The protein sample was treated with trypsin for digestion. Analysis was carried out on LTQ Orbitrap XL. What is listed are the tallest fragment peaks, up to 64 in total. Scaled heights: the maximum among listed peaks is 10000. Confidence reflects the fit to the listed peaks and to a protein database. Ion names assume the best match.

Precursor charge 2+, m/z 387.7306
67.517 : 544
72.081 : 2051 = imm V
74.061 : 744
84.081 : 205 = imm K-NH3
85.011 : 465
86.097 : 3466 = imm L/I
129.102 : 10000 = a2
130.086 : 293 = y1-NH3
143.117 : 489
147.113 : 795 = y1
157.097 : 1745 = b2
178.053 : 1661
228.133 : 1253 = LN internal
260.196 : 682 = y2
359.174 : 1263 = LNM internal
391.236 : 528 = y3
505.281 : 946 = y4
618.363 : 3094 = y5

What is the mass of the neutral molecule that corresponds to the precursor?
The value is 773.447 Da, the product of (m/z − 1.00728) and 2.

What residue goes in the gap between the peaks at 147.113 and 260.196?
The residue matching the gap of 113.083 is leucine or isoleucine (L/I), residue mass 113.084.

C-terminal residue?
Lysine (K)

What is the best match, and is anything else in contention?
GVLNMLK
Match confidence: very high

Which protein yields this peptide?
DNA polymerase I (polA, Q88RK6), residues 38 to 44.

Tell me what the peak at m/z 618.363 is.
The signal at m/z 618.363 corresponds to y5, namely the last 5 residues (LNMLK), charge 1+.

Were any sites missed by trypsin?
None were missed.